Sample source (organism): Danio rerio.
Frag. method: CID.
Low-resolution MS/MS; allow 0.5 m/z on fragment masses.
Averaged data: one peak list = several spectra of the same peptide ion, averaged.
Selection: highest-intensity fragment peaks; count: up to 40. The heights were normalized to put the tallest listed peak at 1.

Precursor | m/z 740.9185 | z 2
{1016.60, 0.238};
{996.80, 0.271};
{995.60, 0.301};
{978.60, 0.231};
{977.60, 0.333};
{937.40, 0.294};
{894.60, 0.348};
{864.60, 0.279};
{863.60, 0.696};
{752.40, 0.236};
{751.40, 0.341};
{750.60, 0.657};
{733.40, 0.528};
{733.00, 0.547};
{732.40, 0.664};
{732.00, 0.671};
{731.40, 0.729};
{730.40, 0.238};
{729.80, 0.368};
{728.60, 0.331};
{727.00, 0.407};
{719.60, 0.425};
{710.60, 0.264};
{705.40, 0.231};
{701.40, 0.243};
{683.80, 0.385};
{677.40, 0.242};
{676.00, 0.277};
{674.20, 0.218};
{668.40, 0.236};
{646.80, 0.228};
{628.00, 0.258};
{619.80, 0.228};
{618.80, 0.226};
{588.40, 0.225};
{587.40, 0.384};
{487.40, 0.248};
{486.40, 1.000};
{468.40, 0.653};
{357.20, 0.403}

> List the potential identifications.
LLYDLLYTEPIK
Match confidence: 99%
Other possibilities: none

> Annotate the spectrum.
y3 357.20
y4 486.40
y5 587.40
y10²⁺ 628.00
prec-H2O²⁺ 732.00
y6 750.60
y6 13C 751.40
y7 863.60
y7 13C 864.60
b7 894.60
b8-H2O 977.60
b8-H2O 13C 978.60
b8 995.60

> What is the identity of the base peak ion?
mz=486.40; ion=y4; description=the last 4 residues (EPIK), charge 1+